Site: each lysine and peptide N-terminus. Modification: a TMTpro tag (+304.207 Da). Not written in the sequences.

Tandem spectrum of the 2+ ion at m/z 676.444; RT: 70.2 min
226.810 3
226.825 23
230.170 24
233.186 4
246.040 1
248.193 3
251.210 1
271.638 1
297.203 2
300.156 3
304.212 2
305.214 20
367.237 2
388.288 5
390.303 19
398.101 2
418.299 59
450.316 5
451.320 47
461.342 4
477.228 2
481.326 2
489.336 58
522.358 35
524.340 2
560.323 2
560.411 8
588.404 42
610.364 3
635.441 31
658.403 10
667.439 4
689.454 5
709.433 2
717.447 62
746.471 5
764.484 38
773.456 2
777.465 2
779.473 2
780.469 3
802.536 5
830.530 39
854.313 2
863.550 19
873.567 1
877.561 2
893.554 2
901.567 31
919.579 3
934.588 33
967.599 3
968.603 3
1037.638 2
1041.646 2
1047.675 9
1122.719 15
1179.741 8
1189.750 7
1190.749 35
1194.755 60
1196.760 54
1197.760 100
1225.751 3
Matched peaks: 451.320 y1; 522.358 y2; 635.441 y3; 764.484 y4; 863.550 y5; 934.588 y6; 418.299 b1; 489.336 b2; 588.404 b3; 717.447 b4; 830.530 b5; 901.567 b6; 746.471 y4-H2O; 390.303 a1; 461.342 a2; 560.411 a3; 689.454 a4; 802.536 a5; 873.567 a6; 667.439 prec-H2O(2+); 300.156 internal AVE; 305.214 whole tag
Proposed sequence: LAVELAK
Confidence: 0.98
Monoisotopic mass: 1350.8732 Da | Intensity explained: 58% | Observed mass: 1350.873 Da | Order not shown by the fragments: none

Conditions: Digested with trypsin. Run on Orbitrap Fusion Lumos.